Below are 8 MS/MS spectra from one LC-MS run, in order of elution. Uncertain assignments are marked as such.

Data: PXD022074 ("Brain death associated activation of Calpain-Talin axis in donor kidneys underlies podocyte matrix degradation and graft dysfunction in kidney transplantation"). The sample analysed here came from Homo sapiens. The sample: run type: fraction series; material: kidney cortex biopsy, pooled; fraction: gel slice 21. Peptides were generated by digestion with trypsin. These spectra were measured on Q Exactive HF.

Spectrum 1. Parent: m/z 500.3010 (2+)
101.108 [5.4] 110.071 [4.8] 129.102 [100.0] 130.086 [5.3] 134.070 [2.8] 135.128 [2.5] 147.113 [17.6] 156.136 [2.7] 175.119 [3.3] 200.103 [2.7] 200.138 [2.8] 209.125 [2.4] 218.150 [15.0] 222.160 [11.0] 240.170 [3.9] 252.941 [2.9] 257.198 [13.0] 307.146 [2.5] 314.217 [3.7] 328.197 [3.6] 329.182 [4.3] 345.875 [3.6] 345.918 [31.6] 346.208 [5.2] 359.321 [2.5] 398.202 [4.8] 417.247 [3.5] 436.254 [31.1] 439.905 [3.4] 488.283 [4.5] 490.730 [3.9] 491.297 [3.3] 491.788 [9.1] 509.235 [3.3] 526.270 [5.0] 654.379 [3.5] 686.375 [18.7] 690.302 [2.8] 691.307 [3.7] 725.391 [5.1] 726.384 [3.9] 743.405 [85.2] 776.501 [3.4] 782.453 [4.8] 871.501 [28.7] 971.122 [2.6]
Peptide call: KKGPTAAQAK [99%]
Fragment annotation: y1 = 147.113, y2 = 218.150, y3 = 346.208, y4 = 417.247, y5 = 488.283, y8 = 743.405, y9 = 871.501, y9++ = 436.254, b2 = 257.198, b3 = 314.217, b8 = 782.453, y1-H2O = 129.102, y1-NH3 = 130.086, y2-H2O = 200.138, y3-H2O = 328.197, y3-NH3 = 329.182, y8-H2O = 725.391, y8-NH3 = 726.384, b2-NH3 = 240.170, a1 = 101.108, prec-H2O++ = 491.297, prec-NH3++ = 491.788, internal-AQ = 200.103

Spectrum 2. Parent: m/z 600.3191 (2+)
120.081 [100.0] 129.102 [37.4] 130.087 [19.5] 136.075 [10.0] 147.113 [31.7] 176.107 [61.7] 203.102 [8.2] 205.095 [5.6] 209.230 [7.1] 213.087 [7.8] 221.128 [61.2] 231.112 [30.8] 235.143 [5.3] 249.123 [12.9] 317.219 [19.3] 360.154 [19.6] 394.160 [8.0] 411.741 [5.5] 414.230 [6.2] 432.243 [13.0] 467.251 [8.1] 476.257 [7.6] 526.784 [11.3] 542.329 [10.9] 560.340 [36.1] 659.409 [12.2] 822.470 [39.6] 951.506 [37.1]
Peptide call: FTEYVKDGLK [99%]
Fragment annotation: y1 = 147.113, y3 = 317.219, y4 = 432.243, y5 = 560.340, y6 = 659.409, y7 = 822.470, y7++ = 411.741, y8 = 951.506, y8++ = 476.257, y9++ = 526.784, b2 = 249.123, y1-H2O = 129.102, y1-NH3 = 130.087, y4-H2O = 414.230, y5-H2O = 542.329, y8-H2O++ = 467.251, b2-H2O = 231.112, b3-H2O = 360.154, a2 = 221.128, internal-TEY = 394.160, immonium F = 120.081, immonium Y = 136.075

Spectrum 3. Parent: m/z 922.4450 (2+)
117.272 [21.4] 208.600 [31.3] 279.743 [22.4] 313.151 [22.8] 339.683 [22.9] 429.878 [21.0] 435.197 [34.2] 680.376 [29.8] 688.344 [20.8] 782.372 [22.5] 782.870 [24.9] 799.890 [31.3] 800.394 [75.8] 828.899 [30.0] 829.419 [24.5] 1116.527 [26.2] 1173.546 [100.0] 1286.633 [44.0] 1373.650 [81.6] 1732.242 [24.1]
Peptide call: STGPGASLGTGYDRKDYV [90%]
Fragment annotation: y5 = 680.376, y9 = 1116.527, y10 = 1173.546, y11 = 1286.633, y12 = 1373.650, y15++ = 799.890, b16++ = 782.372, internal-TGPG = 313.151, internal-YDR = 435.197, b16++ isotope = 782.870

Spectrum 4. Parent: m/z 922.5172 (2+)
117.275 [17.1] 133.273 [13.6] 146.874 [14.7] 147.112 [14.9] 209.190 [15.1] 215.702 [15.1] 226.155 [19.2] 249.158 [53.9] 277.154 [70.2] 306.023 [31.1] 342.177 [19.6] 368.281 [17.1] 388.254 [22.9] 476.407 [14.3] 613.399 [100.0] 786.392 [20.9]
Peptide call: IYVGNASVAQDIPKLQK [90%]
Fragment annotation: y1 = 147.112, y3 = 388.254, y5 = 613.399, b2 = 277.154, a2 = 249.158, internal-PK = 226.155, internal-VGNA = 342.177

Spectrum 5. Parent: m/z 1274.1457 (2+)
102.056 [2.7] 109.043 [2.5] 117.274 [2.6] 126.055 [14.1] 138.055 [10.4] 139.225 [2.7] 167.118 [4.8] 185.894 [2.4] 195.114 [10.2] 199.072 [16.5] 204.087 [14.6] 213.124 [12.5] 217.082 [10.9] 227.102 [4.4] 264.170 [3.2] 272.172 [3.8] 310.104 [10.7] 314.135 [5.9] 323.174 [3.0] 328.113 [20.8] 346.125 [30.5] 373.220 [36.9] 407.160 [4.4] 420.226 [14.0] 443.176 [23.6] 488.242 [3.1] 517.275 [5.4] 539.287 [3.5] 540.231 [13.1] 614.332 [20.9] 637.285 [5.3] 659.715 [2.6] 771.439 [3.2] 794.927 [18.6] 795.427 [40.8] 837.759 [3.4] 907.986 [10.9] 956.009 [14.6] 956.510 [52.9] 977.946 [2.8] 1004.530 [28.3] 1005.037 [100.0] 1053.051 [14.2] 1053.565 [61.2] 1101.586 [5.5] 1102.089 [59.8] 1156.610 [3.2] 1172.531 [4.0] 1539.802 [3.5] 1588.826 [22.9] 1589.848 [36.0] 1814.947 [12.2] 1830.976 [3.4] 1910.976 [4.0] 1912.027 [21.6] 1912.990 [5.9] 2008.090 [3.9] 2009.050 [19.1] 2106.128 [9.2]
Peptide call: (ac)-SSEPPPPPQPPTHQASVGLLDTPR [90%]
Fragment annotation: y2 = 272.172, y3 = 373.220, y4 = 488.242, y7 = 771.439, y11 = 1156.610, y15 = 1588.826, y15++ = 794.927, y18 = 1910.976, y18++ = 956.009, y19 = 2008.090, y19++ = 1004.530, y20++ = 1053.051, y21++ = 1101.586, b2 = 217.082, b3 = 346.125, b4 = 443.176, b5 = 540.231, b6 = 637.285, b2-H2O = 199.072, b3-H2O = 328.113, a1 = 102.056, internal-SEP = 314.135, internal-PPQ = 323.174, internal-PPPQ = 420.226, internal-PPPPQ = 517.275, internal-PPPPPQ = 614.332

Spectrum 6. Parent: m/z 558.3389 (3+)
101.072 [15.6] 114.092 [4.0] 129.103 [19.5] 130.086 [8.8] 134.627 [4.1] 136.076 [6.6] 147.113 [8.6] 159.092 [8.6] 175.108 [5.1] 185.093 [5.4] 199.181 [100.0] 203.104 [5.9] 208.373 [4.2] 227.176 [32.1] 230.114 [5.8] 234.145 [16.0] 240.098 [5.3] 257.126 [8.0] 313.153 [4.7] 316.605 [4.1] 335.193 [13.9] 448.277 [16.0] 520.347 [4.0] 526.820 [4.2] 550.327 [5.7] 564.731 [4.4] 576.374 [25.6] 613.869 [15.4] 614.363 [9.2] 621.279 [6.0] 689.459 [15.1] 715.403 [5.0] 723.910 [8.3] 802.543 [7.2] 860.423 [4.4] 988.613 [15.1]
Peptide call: LITTQQWLIKLTSK [99%]
Fragment annotation: y1 = 147.113, y2 = 234.145, y3 = 335.193, y4 = 448.277, y5 = 576.374, y6 = 689.459, y7 = 802.543, y8 = 988.613, b2 = 227.176, y1-H2O = 129.103, y1-NH3 = 130.086, y3-H2O++ = 159.092, y9-NH3++ = 550.327, y10-H2O++ = 613.869, y10-NH3++ = 614.363, y12-NH3++ = 715.403, a2 = 199.181, internal-TT-CO = 175.108, internal-TT-H2O = 185.093, internal-TT = 203.104, internal-TQ = 230.114, internal-QQ = 257.126, immonium Q = 101.072

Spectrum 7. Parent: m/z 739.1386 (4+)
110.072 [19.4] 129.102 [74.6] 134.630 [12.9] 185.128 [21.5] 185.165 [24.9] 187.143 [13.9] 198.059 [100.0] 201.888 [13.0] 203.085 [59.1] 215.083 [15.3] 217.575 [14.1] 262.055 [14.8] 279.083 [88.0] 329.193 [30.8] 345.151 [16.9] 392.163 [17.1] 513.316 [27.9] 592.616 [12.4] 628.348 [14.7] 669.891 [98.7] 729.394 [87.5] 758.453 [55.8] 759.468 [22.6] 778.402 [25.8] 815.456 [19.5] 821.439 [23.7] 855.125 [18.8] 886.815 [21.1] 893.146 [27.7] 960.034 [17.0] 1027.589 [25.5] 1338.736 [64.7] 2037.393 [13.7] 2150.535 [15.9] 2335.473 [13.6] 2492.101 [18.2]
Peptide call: MM(ox)ITSQDVLHSWAVPTLGLKTDAIPGR [75%]; else M(ox)MITSQDVLHSWAVPTLGLKTDAIPGR [15%]
Positional isomers that this scan does not fully resolve.
Fragment annotation for the first candidate: y3 = 329.193, y5 = 513.316, y6 = 628.348, y7 = 729.394, y10 = 1027.589, y13++ = 669.891, y18++ = 960.034, b2 = 279.083, b3 = 392.163, b2-CH4SO = 215.083, immonium H = 110.072

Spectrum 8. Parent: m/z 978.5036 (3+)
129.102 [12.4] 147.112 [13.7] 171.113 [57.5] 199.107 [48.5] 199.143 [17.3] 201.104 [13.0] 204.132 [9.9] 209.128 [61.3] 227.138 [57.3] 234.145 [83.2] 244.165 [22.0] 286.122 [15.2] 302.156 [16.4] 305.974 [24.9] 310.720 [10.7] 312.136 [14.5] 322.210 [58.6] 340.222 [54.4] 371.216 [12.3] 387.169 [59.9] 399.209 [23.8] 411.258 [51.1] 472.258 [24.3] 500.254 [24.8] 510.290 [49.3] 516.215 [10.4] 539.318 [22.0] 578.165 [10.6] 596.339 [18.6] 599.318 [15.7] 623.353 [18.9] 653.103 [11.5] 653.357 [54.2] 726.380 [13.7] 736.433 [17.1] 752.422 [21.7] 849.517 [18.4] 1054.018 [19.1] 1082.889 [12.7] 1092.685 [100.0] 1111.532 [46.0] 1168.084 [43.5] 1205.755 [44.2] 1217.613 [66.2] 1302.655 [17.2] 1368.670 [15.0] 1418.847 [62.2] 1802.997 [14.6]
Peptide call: TPMGIVLDALEQQEEGINRLTDYISK [90%]
Fragment annotation: y1 = 147.112, y2 = 234.145, y4 = 510.290, y6 = 726.380, y18++ = 1054.018, y19++ = 1111.532, y20++ = 1168.084, y21++ = 1217.613, y23++ = 1302.655, b2 = 199.107, b4 = 387.169, b5 = 500.254, b6 = 599.318, y1-H2O = 129.102, b3-H2O = 312.136, a2 = 171.113, a3 = 302.156, a5 = 472.258, internal-PMG = 286.122